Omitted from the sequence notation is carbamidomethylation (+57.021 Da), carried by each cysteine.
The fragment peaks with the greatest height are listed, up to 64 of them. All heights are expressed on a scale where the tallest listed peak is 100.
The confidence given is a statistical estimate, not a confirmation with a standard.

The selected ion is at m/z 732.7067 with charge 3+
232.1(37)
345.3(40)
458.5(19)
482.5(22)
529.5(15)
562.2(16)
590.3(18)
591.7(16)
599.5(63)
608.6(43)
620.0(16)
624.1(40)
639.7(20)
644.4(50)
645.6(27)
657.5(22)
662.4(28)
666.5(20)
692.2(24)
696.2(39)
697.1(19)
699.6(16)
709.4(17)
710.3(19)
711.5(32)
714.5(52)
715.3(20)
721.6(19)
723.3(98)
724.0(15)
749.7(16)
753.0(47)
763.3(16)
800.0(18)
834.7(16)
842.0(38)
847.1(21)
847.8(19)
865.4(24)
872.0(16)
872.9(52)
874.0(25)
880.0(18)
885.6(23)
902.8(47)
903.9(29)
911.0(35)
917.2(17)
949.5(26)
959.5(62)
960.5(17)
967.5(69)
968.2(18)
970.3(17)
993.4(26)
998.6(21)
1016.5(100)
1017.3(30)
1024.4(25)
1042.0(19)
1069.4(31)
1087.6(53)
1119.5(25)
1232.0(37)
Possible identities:
1) IAITDPVYPVYVDSNVM(+15.99)AGR, probability 0.90
Monoisotopic mass: 2195.0933 Da; Precursor error: +2.3 ppm; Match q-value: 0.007; From protein: LL-diaminopimelate aminotransferase (dapL, A0A1F2PM16); Location: 125-144; Measured neutral mass: 2195.098 Da; Residues whose order the peaks leave open: A2-D5, P6-V7, Y11-V12, S14-A18, G19-R20
What each peak is: y(2)+ 232.1 | y(8)+ 865.4 | y(12)++ 662.4 | y(15)++ 842.0 | y(19)++ 1042.0 | b(7)+ 710.3 | b(9)+ 970.3 | b(10)+ 1069.4 | b(12)++ 666.5 | b(13)++ 724.0 | b(12)-H2O++ 657.5

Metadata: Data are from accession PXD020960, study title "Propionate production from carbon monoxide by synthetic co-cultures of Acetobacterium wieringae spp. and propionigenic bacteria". Organisms in this study: Acetobacterium wieringae and Anaerotignum neopropionicum DSM 3847. Digested with trypsin. Mass spectrometer: LTQ Orbitrap. Fragmentation method: CID. Fragment m/z values are accurate only to about 0.5.